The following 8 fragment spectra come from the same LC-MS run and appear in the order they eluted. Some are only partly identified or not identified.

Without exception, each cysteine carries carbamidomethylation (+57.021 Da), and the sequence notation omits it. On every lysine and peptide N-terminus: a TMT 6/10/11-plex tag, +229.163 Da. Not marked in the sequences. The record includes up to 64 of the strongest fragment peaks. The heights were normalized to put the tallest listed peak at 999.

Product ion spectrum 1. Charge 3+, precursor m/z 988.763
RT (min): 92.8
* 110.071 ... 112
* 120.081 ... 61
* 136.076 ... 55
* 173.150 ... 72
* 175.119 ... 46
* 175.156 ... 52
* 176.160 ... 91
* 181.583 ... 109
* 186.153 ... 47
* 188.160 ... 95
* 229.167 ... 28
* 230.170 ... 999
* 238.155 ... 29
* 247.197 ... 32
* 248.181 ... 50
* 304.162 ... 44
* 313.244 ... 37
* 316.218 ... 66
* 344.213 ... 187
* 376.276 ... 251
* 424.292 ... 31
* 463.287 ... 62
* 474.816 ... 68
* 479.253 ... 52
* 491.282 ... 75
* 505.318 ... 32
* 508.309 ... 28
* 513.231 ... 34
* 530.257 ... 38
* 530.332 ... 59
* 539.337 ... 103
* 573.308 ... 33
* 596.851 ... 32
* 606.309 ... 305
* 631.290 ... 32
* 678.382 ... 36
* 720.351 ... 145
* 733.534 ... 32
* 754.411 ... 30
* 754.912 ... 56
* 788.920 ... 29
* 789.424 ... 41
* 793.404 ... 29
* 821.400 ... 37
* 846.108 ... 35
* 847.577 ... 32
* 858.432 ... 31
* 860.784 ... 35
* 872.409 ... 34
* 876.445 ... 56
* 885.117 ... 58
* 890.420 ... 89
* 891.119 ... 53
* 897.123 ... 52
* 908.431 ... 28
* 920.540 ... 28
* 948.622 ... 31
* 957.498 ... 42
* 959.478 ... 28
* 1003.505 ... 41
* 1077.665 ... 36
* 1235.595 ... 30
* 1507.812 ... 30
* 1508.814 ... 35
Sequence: NFDNTS[+79.9663]ICT[+79.9663]S[+79.9663]YDETNKK - 70% / NFDNTSICT[+79.9663]S[+79.9663]Y[+79.9663]DETNKK - 15% / NFDNTS[+79.9663]ICTS[+79.9663]Y[+79.9663]DETNKK - 5% / NFDNTS[+79.9663]ICT[+79.9663]SY[+79.9663]DETNKK - 5%
The peaks do not settle the modification site.
Source protein: Ankyrin-repeat protein, putative (PF3D7_0627100, C6KTA7)
Position in protein: 477-493
Protein's organism: Plasmodium falciparum
What each peak is (top candidate): imm F (120.081) | imm Y (136.076) | intact tag (230.170) | a1 (316.218) | b1 (344.213) | y1 (376.276) | y3(2+) (424.292) | a2 (463.287) | y4(2+) (474.816) | b2 (491.282) | y5-H2O(2+) (530.332) | y5(2+) (539.337) | y6(2+) (596.851) | b3 (606.309) | y7(2+) (678.382) | b4 (720.351) | y2 (733.534) | a5 (793.404) | b5 (821.400) | y3 (847.577) | b6-H3PO4 (890.420) | y4 (948.622) | b7-H3PO4 (1003.505) | y5 (1077.665)

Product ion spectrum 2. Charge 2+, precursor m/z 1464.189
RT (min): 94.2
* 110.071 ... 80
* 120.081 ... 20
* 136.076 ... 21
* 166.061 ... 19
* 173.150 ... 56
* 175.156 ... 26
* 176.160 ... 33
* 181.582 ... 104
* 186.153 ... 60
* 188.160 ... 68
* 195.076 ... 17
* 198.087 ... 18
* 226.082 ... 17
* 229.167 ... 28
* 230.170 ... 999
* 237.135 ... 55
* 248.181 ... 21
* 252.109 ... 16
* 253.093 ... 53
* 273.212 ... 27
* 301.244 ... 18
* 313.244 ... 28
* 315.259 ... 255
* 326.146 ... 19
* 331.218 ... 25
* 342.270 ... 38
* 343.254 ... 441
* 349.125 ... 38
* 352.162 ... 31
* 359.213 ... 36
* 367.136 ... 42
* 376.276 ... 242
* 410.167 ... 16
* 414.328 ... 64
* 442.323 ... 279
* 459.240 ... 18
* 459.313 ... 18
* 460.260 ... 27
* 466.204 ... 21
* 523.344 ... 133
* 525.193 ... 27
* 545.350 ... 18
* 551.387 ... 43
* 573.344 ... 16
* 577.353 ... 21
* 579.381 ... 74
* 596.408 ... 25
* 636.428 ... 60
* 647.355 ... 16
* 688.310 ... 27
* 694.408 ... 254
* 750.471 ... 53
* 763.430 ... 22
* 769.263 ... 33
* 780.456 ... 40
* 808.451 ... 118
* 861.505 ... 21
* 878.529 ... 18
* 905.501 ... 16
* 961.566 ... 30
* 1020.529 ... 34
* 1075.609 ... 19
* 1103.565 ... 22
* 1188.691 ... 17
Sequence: IVHDNPDT[+79.9663]NDEDINM[+15.9949]QNLFK selected as M+1 - 98%
Modified residues: phosphorylation on T8 and oxidation on M15
Source protein: eIF3h C-terminal domain-containing protein (PF3D7_1419700, Q8ILQ3)
Position in protein: 446-465
Protein's organism: Plasmodium falciparum
What each peak is: imm H (110.071) | imm F (120.081) | intact tag (230.170) | VH internal (237.135) | HD internal (253.093) | a1 (315.259) | b1 (343.254) | VHD internal (352.162) | HDN internal (367.136) | y1 (376.276) | a2 (414.328) | b2 (442.323) | VHDN internal (466.204) | y2 (523.344) | a3 (551.387) | b3 (579.381) | y3 (636.428) | b4 (694.408) | y4 (750.471) | a5 (780.456) | b5 (808.451) | y5-NH3 (861.505) | y5 (878.529) | b6 (905.501) | y6-CH4SO (961.566) | b7 (1020.529) | y7-CH4SO (1075.609) | b8-H3PO4 (1103.565) | y8-CH4SO (1188.691)

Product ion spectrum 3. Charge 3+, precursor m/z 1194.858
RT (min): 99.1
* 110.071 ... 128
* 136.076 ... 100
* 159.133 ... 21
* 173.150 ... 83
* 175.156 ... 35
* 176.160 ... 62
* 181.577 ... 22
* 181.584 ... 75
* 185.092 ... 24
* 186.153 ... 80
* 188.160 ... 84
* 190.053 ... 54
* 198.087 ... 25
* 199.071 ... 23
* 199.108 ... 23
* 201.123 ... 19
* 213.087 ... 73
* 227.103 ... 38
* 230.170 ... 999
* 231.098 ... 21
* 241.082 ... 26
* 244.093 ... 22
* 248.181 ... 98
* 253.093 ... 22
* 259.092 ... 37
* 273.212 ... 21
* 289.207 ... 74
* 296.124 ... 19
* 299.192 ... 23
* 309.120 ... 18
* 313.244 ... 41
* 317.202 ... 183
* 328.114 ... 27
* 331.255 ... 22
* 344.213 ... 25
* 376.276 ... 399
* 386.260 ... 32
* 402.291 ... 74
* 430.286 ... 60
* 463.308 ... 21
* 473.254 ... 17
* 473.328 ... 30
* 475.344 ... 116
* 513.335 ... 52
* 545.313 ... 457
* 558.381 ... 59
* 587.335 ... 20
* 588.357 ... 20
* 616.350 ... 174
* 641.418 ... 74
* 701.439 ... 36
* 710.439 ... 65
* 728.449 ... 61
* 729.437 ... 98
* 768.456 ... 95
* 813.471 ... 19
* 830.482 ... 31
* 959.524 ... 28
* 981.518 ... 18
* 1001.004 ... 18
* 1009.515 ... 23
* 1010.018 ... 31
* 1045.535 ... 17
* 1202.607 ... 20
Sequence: SIDALTENENNKNDAECS[+79.9663]DS[+79.9663]TT[+79.9663]VK - 30% / SIDALTENENNKNDAECS[+79.9663]DST[+79.9663]T[+79.9663]VK - 25% / SIDALTENENNKNDAECSDS[+79.9663]T[+79.9663]T[+79.9663]VK - 25% / SIDALTENENNKNDAECS[+79.9663]DS[+79.9663]T[+79.9663]TVK - 10%
The peaks do not settle the modification site.
Source protein: Polyadenylate-binding protein-interacting protein 1, putative (PF3D7_1107300, Q8IIS9)
Position in protein: 1698-1721
Protein's organism: Plasmodium falciparum
What each peak is (top candidate): intact tag (230.170) | a1 (289.207) | b1 (317.202) | y1 (376.276) | a2 (402.291) | b2 (430.286) | y2 (475.344) | b3 (545.313) | y3-H3PO4 (558.381) | KND internal (587.335) | a4 (588.357) | b4 (616.350) | a5 (701.439) | b5 (729.437) | b6 (830.482) | b7 (959.524) | b9 (1202.607)

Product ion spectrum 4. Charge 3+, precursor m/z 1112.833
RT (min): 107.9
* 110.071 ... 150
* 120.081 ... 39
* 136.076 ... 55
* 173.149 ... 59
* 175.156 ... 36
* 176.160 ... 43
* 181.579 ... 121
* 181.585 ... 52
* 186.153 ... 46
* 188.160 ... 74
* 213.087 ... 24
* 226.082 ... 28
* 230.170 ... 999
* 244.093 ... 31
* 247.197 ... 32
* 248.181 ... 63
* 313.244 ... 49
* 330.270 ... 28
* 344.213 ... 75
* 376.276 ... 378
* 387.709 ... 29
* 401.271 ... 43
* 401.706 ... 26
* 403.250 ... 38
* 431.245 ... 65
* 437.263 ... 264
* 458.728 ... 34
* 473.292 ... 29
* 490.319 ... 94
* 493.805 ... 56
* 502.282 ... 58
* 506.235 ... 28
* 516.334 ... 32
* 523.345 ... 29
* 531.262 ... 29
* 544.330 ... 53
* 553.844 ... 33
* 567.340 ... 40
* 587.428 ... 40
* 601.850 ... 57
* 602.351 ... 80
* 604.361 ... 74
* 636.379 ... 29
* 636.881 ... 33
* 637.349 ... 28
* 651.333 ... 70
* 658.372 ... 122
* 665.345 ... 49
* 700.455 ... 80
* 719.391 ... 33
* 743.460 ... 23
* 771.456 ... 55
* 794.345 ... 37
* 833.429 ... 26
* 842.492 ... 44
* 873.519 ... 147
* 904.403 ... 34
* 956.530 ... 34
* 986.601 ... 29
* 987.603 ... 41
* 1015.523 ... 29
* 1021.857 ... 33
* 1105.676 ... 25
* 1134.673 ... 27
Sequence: KGNDLFS[+79.9663]PTSS[+79.9663]S[+79.9663]IENNNNDNNK - 20% / KGNDLFS[+79.9663]PTS[+79.9663]S[+79.9663]SIENNNNDNNK - 20% / KGNDLFS[+79.9663]PTS[+79.9663]SS[+79.9663]IENNNNDNNK - 20% / KGNDLFS[+79.9663]PT[+79.9663]SSS[+79.9663]IENNNNDNNK - 10%
The peaks do not settle the modification site.
What each peak is (top candidate): imm F (120.081) | intact tag (230.170) | y1 (376.276) | b4(2+) (437.263) | y2-NH3 (473.292) | y2 (490.319) | b5(2+) (493.805) | y7(2+) (531.262) | b6(2+) (567.340) | b1 (587.428) | b7-H3PO4(2+) (601.850) | b7-H3PO4(2+) 13C (602.351) | y3 (604.361) | y4 (719.391) | y5 (833.429) | b4 (873.519) | b5 (986.601)

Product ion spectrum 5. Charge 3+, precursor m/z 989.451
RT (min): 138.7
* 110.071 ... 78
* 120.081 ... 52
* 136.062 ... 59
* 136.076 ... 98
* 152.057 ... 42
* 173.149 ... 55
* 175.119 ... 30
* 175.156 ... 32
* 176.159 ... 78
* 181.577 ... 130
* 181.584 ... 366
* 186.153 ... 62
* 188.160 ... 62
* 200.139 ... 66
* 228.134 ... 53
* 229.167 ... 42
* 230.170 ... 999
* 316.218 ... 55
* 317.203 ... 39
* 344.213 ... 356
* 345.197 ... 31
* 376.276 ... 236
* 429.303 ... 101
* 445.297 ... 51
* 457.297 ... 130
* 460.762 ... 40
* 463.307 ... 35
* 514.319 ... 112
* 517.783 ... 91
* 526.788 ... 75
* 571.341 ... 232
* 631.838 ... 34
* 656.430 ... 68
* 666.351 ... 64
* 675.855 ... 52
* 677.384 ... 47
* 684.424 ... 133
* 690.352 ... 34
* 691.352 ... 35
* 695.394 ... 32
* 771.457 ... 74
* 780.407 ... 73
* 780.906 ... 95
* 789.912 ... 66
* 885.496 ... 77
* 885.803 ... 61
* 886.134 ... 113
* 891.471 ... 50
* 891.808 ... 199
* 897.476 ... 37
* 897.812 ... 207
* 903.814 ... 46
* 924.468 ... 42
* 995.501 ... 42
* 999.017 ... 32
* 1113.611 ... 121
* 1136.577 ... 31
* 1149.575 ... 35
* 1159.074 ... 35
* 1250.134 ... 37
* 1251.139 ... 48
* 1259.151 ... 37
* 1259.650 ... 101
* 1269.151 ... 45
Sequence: NINLSNIDLDS[+79.9663]IDNS[+79.9663]RYS[+79.9663]SK - 35% / NINLSNIDLDS[+79.9663]IDNS[+79.9663]RYSS[+79.9663]K - 20% / NINLSNIDLDS[+79.9663]IDNSRY[+79.9663]S[+79.9663]SK - 5% / NINLSNIDLDSIDNS[+79.9663]RY[+79.9663]S[+79.9663]SK - 5%
The peaks do not settle the modification site.
What each peak is (top candidate): imm Y (136.076) | intact tag (230.170) | a1 (316.218) | b1 (344.213) | y1 (376.276) | a2 (429.303) | y2-H2O (445.297) | b2 (457.297) | y2 (463.307) | b3 (571.341) | a4 (656.430) | b4 (684.424) | y4-H3PO4 (695.394) | b5 (771.457) | b6 (885.496) | b8 (1113.611)

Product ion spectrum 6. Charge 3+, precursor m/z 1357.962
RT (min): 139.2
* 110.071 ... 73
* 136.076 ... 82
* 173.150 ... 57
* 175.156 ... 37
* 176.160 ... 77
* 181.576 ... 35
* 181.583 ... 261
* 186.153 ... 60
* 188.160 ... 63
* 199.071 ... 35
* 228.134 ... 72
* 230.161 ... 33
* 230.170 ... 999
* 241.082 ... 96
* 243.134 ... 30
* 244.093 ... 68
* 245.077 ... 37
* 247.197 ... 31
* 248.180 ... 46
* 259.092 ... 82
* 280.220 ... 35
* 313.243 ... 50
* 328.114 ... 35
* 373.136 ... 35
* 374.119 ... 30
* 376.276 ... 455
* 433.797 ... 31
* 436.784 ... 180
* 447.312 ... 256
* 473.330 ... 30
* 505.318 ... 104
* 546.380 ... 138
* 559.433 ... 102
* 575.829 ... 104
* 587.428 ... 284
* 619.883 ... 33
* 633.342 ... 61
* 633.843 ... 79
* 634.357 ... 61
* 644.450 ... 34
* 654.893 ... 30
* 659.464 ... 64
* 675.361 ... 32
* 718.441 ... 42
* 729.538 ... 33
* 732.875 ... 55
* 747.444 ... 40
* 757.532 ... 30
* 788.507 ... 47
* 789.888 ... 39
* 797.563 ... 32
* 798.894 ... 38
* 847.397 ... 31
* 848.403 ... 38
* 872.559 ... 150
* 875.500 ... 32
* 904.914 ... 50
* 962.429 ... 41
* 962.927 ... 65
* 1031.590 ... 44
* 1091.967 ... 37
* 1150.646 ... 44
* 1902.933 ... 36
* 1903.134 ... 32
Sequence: KGLDYDDT[+79.9663]DDDDDEEEEYINLNEELVAK - 99%
Modified residues: phosphorylation on T8
Source protein: Tudor staphylococcal nuclease (PF3D7_1136300, Q8II01)
Position in protein: 588-615
Protein's organism: Plasmodium falciparum
Cleavage: one end was not made by the enzyme
What each peak is: imm Y (136.076) | IN internal (228.134) | intact tag (230.170) | EE-H2O internal (241.082) | EL internal (243.134) | NE internal (244.093) | DE internal (245.077) | EE internal (259.092) | NEE internal (373.136) | DEE internal (374.119) | y1 (376.276) | b4(2+) (436.784) | y2 (447.312) | y3 (546.380) | a1 (559.433) | b6(2+) (575.829) | b1 (587.428) | b7(2+) (633.342) | b7(2+) 13C (633.843) | b2 (644.450) | y4 (659.464) | a3 (729.538) | b3 (757.532) | y5 (788.507) | b10-H3PO4(2+) (789.888) | b11-H3PO4(2+) (847.397) | b4 (872.559) | b12-H3PO4(2+) (904.914) | b13-H3PO4(2+) (962.429) | b13-H3PO4(2+) 13C (962.927) | y7 (1031.590) | b6 (1150.646)

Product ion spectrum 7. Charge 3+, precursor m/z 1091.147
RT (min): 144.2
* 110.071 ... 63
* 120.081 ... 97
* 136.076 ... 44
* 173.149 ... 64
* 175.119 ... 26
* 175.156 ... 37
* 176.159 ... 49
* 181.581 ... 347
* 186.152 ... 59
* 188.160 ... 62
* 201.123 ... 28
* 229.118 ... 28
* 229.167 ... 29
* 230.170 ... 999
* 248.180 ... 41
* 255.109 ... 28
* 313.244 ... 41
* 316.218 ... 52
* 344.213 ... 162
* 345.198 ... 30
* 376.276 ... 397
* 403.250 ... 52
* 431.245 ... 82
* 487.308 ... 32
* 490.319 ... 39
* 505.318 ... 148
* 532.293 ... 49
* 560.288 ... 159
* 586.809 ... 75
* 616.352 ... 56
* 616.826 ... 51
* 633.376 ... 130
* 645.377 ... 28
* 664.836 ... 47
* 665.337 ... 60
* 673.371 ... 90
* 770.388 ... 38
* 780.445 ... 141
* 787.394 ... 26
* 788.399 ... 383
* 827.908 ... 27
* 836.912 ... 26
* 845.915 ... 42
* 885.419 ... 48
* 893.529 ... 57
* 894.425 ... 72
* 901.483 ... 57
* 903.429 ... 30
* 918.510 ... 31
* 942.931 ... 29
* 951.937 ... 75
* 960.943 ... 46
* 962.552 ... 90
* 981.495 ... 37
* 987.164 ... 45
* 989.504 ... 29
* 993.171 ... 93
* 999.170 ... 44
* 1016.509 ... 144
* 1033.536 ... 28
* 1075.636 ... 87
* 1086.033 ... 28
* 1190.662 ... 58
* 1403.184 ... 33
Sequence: NSELDIDRSS[+79.9663]FNT[+79.9663]DDLS[+79.9663]LFQEK - 55% / NSELDIDRS[+79.9663]SFNT[+79.9663]DDLS[+79.9663]LFQEK - 35% / NSELDIDRS[+79.9663]S[+79.9663]FNTDDLS[+79.9663]LFQEK - 5%
The peaks do not settle the modification site.
Source protein: Uncharacterized protein (PF3D7_1464500, Q8IKJ2)
Position in protein: 2269-2290
Protein's organism: Plasmodium falciparum
What each peak is (top candidate): imm F (120.081) | LD-CO internal (201.123) | LD internal (229.118) | intact tag (230.170) | a1 (316.218) | b1 (344.213) | y1 (376.276) | a2 (403.250) | b2 (431.245) | y2-H2O (487.308) | y2 (505.318) | a3 (532.293) | b3 (560.288) | b8(2+) (586.809) | y3-NH3 (616.352) | y3 (633.376) | a4 (645.377) | b10-H3PO4(2+) (664.836) | b10-H3PO4(2+) 13C (665.337) | b4 (673.371) | b5-H2O (770.388) | y4 (780.445) | b5 (788.399) | y5 (893.529) | b6 (901.483) | y6-H3PO4 (962.552) | b7 (1016.509) | y7-H3PO4 (1075.636) | y8-H3PO4 (1190.662)

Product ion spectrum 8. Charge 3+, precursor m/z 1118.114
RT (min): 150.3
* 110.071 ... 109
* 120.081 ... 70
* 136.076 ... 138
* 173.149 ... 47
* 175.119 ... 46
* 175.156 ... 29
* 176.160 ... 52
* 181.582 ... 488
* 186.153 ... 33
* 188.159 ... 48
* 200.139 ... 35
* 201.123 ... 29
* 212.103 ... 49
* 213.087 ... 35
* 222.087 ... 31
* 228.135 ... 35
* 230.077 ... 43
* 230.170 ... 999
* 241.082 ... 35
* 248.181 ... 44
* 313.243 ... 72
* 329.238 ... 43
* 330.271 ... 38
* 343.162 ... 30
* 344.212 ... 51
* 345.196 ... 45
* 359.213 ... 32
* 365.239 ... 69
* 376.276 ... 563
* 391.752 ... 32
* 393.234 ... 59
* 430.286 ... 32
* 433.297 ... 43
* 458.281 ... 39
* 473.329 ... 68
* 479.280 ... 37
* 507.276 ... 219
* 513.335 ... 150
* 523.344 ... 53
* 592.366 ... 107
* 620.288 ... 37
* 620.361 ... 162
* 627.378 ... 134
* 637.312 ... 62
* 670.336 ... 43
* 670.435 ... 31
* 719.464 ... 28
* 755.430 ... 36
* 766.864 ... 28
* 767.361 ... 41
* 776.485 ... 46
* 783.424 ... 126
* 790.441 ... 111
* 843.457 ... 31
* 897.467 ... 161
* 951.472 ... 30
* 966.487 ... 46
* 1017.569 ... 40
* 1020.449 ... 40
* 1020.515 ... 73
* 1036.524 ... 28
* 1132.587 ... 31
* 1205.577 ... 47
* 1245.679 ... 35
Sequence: YNIYNS[+79.9663]S[+79.9663]T[+79.9663]S[+79.9663]PDNSDIDNLYNHK - 30% / YNIYNS[+79.9663]S[+79.9663]TS[+79.9663]PDNS[+79.9663]DIDNLYNHK - 25% / YNIYNS[+79.9663]ST[+79.9663]S[+79.9663]PDNS[+79.9663]DIDNLYNHK - 20% / YNIYNSS[+79.9663]T[+79.9663]S[+79.9663]PDNS[+79.9663]DIDNLYNHK - 15%
The peaks do not settle the modification site.
Source protein: RNA helicase (PF3D7_1364300, A0A5K1K9B8)
Position in protein: 114-135
Protein's organism: Plasmodium falciparum
What each peak is (top candidate): imm H (110.071) | imm Y (136.076) | NI-CO internal (200.139) | PD internal (213.087) | NI internal (228.135) | DN internal (230.077) | intact tag (230.170) | IDN internal (343.162) | a1 (365.239) | y1 (376.276) | b1 (393.234) | a2 (479.280) | b2 (507.276) | y2 (513.335) | a3 (592.366) | b3 (620.361) | y3 (627.378) | a4 (755.430) | b4 (783.424) | y4 (790.441) | b5 (897.467) | b6-H3PO4 (966.487) | y6 (1017.569) | y7 (1132.587) | y8 (1245.679)

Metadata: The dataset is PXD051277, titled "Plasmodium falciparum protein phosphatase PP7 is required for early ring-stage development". Organism(s): Plasmodium falciparum 3D7. Recorded for this sample: strain: 3D7 DiCre PP7-HA:loxP; material: schizonts (saponin-lysed parasite pellet); medium: RPMI 1640 with Albumax II in human erythrocytes; extract: SMOAC phosphopeptide enrichment, basic reversed-phase fractionation; tmt channels: vehicle (DMSO) vs rapamycin-induced PP7 disruption, 5 each; fraction: fraction 4. Enzyme: trypsin. Tandem mass spectra were obtained on Orbitrap Eclipse by means of HCD fragmentation.